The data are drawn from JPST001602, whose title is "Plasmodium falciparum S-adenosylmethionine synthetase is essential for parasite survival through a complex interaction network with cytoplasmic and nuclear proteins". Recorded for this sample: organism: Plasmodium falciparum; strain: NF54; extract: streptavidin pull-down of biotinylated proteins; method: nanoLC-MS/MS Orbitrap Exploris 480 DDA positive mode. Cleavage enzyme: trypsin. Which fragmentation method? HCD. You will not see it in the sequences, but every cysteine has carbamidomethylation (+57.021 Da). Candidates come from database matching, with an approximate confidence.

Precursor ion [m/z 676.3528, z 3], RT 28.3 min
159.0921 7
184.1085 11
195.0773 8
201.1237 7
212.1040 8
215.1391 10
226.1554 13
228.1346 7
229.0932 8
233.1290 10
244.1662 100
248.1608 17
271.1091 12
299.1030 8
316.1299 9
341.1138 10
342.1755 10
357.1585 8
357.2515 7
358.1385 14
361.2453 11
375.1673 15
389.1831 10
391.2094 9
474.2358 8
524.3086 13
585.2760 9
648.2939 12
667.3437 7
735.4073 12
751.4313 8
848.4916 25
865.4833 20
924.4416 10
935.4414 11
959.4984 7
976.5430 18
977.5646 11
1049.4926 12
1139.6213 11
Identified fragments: 248.16 [y2]; 361.25 [y3]; 524.31 [y4]; 751.43 [y6]; 865.48 [y7]; 935.44 [b8]; 1049.49 [b9]
Hits:
1) IPVHMNENNLNNIYITK: 90%
Formula: C89H143N25O27S | Calculated monoisotopic mass: 2026.0306 Da | Error: +2.9 ppm | Share of listed intensity explained: 18% | Backbone bonds with an ion: 7 of 16 | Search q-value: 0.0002 | Observed mass: 2026.037 Da | Residues the ladder does not order: I1-N8, N12-I13, T16-K17
Further peaks fit a co-eluting peptide: NPYQLNYTIPK (2+), giving 212.10 [b2]; 244.17 [y2]; 357.25 [y3]; 375.17 [b3]; 735.41 [y6]; 848.49 [y7]; 976.54 [y8]